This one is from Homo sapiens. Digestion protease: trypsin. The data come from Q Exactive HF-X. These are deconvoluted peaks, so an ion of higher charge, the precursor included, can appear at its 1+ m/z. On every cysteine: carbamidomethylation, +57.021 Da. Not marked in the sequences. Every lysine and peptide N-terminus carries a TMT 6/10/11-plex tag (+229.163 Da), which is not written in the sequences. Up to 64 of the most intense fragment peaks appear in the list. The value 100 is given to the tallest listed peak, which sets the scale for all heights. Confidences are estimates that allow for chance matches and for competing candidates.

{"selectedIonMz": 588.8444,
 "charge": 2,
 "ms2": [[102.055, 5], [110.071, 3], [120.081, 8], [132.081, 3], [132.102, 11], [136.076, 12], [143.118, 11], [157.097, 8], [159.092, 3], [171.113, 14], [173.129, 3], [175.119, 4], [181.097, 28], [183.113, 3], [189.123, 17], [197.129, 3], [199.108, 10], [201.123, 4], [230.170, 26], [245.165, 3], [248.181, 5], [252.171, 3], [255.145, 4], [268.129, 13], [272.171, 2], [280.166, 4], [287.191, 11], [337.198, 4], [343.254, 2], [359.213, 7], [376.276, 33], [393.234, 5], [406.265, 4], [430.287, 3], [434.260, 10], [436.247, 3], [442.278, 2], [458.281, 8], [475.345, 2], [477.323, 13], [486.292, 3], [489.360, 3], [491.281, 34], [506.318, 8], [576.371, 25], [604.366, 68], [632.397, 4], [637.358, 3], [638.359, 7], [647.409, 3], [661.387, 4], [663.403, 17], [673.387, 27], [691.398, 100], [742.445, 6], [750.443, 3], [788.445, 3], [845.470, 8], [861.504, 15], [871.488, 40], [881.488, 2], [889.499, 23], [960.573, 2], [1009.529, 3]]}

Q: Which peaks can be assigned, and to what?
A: 132.102 (y1), 189.123 (y2), 486.292 (y5), 287.191 (b1), 434.260 (b2), 491.281 (b3), 604.366 (b4), 691.398 (b5), 788.445 (b6), 889.499 (b7), 171.113 (y2-H2O), 673.387 (b5-H2O), 871.488 (b7-H2O), 406.265 (a2), 576.371 (a4), 663.403 (a5), 861.504 (a7), 157.097 (int VG), 173.129 (int LS-CO), 181.097 (int PT-H2O), 183.113 (int LS-H2O), 199.108 (int PT), 201.123 (int LS), 120.081 (imm(F)), 230.170 (cleaved tag)

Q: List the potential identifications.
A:
#1 GFGLSPTVGL (secure)